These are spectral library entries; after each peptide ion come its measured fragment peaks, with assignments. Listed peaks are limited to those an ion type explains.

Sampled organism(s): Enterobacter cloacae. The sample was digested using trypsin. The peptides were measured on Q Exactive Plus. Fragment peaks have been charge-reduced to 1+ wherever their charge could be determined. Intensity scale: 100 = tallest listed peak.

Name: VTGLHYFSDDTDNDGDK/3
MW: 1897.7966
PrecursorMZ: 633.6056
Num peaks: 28
136.076 15 imm Y
147.113 27 y(1)
173.129 64 a(2)
201.124 42 b(2)
273.135 17 int. HY-CO
301.130 24 int. HY
308.172 61 int. GLH
319.162 60 y(3)
409.220 38 int. TGLH
434.189 24 y(4)
471.237 24 int. GLHY
508.290 15 b(5)
548.233 64 y(5)
663.260 78 y(6)
764.309 59 y(7)
879.334 53 y(8)
994.360 31 y(9)
1063.374 15 y(10)-H2O
1081.394 68 y(10)
1210.446 28 y(11)-H2O
1228.463 90 y(11)
1373.518 22 y(12)-H2O
1391.528 83 y(12)
1510.572 18 y(13)-H2O
1528.588 100 y(13)
1698.689 43 y(15)
1781.730 33 y(16)-H2O
1799.738 85 y(16)
How sure: 0.99

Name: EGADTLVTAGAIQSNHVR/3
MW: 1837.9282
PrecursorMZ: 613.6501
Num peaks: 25
169.061 9 b(2)-H2O
175.119 20 y(1)
187.072 12 b(2)
187.144 9 int. TL-CO
201.124 8 int. VT
215.140 9 int. TL
217.082 8 int. DT
230.114 9 a(3)
274.188 8 y(2)
301.151 14 int. TAGA
355.126 11 b(4)-H2O
411.249 7 y(3)
456.174 48 b(5)-H2O
525.293 10 y(4)
723.358 17 y(6)-NH3
740.381 83 y(6)
853.466 55 y(7)
924.507 16 y(8)
964.505 7 y(9)-NH3
981.524 86 y(9)
1052.562 71 y(10)
1153.611 100 y(11)
1234.670 7 y(12)-H2O
1252.679 46 y(12)
1365.769 11 y(13)
How sure: 0.99

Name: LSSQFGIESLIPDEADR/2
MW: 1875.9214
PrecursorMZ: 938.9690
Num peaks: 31
173.129 3 a(2)
175.119 14 y(1)
201.124 7 b(2)
216.098 8 int. SQ
270.145 3 b(3)-H2O
303.130 3 int. SSQ
361.186 4 y(3)
398.204 3 b(4)-H2O
413.168 3 int. PDEA
416.215 4 b(4)
450.198 3 int. SSQF
490.226 15 y(4)
563.285 5 b(5)
602.292 3 b(6)-H2O
620.305 5 b(6)
685.279 4 y(6)-NH3
702.307 100 y(6)
815.392 26 y(7)
844.420 4 b(8)-H2O
862.433 2 b(8)
928.476 14 y(8)
931.461 6 b(9)-H2O
949.468 4 b(9)
1015.508 33 y(9)
1044.539 4 b(10)-H2O
1062.547 3 b(10)
1126.538 9 y(10)-H2O
1144.551 50 y(10)
1257.635 12 y(11)
1314.657 50 y(12)
1461.726 28 y(13)
How sure: 0.99

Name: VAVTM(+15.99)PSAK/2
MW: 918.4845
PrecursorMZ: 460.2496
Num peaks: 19
70.066 8 imm P
72.082 100 imm V
74.061 3 imm T
84.082 11 imm K-NH3
129.103 14 y(1)-H2O
143.118 45 a(2)
147.113 7 y(1)
171.114 44 b(2)
201.124 4 y(2)-NH3
218.151 4 y(2)
375.198 3 y(7)²⁺
402.235 44 y(4)
549.272 8 y(5)
586.325 11 y(6)-CH4SO
650.320 31 y(6)
685.392 24 y(7)-CH4SO
749.389 28 y(7)
756.427 14 y(8)-CH4SO
820.427 20 y(8)
How sure: 0.99